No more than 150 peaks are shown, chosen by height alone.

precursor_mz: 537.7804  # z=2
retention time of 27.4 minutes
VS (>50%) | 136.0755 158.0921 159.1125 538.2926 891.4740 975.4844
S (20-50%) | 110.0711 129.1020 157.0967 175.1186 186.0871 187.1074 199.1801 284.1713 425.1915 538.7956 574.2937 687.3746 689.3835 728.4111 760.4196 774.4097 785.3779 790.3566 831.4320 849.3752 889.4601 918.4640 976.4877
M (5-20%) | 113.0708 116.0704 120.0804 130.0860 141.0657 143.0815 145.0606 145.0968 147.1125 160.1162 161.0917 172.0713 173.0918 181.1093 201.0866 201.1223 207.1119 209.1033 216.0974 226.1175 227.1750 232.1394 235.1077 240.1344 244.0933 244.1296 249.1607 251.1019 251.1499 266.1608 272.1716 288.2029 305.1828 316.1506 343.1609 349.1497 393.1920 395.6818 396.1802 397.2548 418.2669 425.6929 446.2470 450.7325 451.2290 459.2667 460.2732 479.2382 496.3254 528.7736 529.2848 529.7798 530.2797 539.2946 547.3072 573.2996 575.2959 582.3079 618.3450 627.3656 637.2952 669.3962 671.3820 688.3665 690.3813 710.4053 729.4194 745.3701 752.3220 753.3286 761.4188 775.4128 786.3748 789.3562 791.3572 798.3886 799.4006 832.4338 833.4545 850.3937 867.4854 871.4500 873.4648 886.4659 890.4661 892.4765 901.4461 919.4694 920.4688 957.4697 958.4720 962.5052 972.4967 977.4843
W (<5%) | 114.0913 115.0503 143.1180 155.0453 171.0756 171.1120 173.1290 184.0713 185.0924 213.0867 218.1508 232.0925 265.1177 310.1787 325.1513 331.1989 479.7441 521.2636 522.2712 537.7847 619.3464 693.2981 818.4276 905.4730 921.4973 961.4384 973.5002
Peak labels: 175.1186 y1 +R, 232.1394 y2 +G, 459.2667 y4 +NL, 574.2937 y5 +D, 687.3746 y6 +L, 774.4097 y7 +S, 831.4320 y8 +G, 918.4640 y9 +S, 975.4844 y10 +G, 157.0967 b2 +VG, 244.1296 b3 +S, 158.0921 y1-NH3, 450.7325 y9-H2O++, 957.4697 y10-H2O, 479.2382 y10-H2O++, 226.1175 b3-H2O, 129.1020 a2, 528.7736 precursor-H2O++, 232.0925 internal SGS, 343.1609 internal LDN, 460.2732 y4 iso1, 479.7441 y10-H2O++ iso1, 575.2959 y5 iso1, 775.4128 y7 iso1, 832.4338 y8 iso1, 919.4694 y9 iso1, 920.4688 y9 iso2, 958.4720 y10-H2O iso1, 976.4877 y10 iso1, 977.4843 y10 iso2
Proposed peptide: VGSGSLDNLGR (very high)
Modified residues: none
Formula: C43H75N15O17
Calculated mass: 1073.5465 Da
Error: -0.3 ppm
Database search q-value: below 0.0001
Neutral mass: 1073.546 Da
Apparently also in the isolation window: SVEAAAELSAK (2+), giving 147.1125 y1, 187.1074 b2, 218.1508 y2, 305.1828 y3, 316.1506 b3, 418.2669 y4, 547.3072 y5, 618.3450 y6, 689.3835 y7, 760.4196 y8, 889.4601 y9

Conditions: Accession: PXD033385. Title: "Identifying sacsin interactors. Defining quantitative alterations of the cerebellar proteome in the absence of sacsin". The study covers Homo sapiens and Mus musculus. Conditions of this sample: strain: C57BL/6; material: cerebellum; genotype: wild type; extract: whole tissue lysate (8 M urea); method: Orbitrap Exploris 480. The sample was digested using trypsin. Fragmented using HCD.